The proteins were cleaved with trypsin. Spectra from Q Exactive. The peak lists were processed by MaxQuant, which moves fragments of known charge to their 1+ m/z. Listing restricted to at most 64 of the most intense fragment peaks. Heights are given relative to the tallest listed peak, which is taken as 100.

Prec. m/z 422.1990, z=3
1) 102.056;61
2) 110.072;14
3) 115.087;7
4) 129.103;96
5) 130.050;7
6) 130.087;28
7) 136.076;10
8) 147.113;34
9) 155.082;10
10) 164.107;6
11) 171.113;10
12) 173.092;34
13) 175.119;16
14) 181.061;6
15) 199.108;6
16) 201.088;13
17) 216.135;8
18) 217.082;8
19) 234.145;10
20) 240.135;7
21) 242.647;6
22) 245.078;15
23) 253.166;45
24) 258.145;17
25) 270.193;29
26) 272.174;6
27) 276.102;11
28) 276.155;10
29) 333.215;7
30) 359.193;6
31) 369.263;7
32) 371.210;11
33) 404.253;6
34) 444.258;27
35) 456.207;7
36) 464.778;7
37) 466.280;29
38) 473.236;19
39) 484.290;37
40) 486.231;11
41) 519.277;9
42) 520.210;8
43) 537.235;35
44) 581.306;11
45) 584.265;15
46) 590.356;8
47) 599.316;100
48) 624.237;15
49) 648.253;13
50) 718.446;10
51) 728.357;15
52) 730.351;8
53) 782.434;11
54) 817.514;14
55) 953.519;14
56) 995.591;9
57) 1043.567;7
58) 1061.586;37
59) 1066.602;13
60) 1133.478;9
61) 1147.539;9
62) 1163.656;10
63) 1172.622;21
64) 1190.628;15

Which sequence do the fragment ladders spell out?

The precursor m/z of 422.1990 at charge 3+ translates to a neutral mass of 1263.575 Da.

From a start of water plus a proton (19.018), the y ions read from the C-terminal end:
y1 147.113: +128.095 = K
y2 276.155: +129.042 = E
y4 537.235: +261.080 = a gap (could be C(+57.02) + T, or M(+15.99) + N, in either order)
The last y ion falls 727.35 short of MH+, which corresponds to a gap, not read here

From a start of one proton (1.007), the b ions read from the N-terminal end:
b2 270.193: +269.186 = a gap (could be L/I + R, in either order)
b3 369.263: +99.070 = V
b4 484.290: +115.027 = D
b5 599.316: +115.026 = D
b6 728.357: +129.041 = E

Reading, N- to C-terminus: [gap 269.186]VDDE[gap 261.080]EK (unresolved stretches are given as masses).

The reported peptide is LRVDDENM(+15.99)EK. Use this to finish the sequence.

The gap of 269.186 is LR, calculated 269.185.
The gap of 261.080 is NM(+15.99), calculated 261.078.
Total: 1263.577 Da calculated, 1263.575 Da from the precursor.

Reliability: confident, 99%
Peaks accounted for:
b5	599.32
y1-H2O	129.10
imm(E)	102.06
b2-NH3	253.17
b4	484.29
y4	537.24
y1	147.11
b2	270.19
b4-H2O	466.28
y1-NH3	130.09
y4-CH4SO	473.24
y2-H2O	258.15
b6	728.36
internal RVDD	486.23
b5-H2O	581.31
y2	276.16
y9-H2O	1133.48
y4-NH3	520.21
b3	369.26
b4++	242.65
y3-CH4SO	359.19